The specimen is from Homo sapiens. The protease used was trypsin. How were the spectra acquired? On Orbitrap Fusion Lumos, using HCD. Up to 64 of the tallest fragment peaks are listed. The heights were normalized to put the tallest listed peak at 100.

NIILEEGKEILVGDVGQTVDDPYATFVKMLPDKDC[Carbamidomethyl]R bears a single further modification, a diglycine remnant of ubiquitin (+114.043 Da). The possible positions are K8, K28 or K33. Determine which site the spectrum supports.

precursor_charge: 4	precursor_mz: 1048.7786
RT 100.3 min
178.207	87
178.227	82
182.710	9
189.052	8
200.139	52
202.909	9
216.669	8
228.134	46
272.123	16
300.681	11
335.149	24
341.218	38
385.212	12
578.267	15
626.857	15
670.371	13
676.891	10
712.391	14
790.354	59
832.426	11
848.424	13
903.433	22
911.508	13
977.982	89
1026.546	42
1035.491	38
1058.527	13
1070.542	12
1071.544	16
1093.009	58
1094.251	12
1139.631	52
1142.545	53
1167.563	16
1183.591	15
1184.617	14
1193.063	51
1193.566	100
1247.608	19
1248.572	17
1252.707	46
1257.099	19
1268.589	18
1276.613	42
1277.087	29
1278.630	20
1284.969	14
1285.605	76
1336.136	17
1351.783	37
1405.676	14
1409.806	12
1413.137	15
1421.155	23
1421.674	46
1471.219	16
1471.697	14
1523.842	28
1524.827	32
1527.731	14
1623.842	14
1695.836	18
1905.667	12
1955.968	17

The residue carrying it is K28: NIILEEGKEILVGDVGQTVDDPYATFVK[GG]MLPDKDC[Carbamidomethyl]R. y4 at 578.267, y6 at 790.354 and y7 at 903.433: consistent with K28, not with K33. The ion evidence from y15++ at 977.982, y17++ at 1093.009 and y21++ at 1285.605 matches a modified K28 and not a modification on K8.

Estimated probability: 99%
Explained peaks: a2 200.139, b2 228.134, internal-VGD 272.123, y2 335.149, b3 341.218, y4 578.267, b11++ 626.857, b6 712.391, y6 790.354, y7 903.433, y15++ 977.982, b9 1026.546, y16++ 1035.491, y17++ 1093.009, b10 1139.631, y18++ 1142.545, y19++ 1193.063, y19++ isotope 1193.566, y20-NH3++ 1248.572, b11 1252.707, y20++ 1257.099, y9 1276.613, y21-NH3++ 1277.087, y21++ 1285.605, b12 1351.783, y24++ 1421.155, b14 1523.842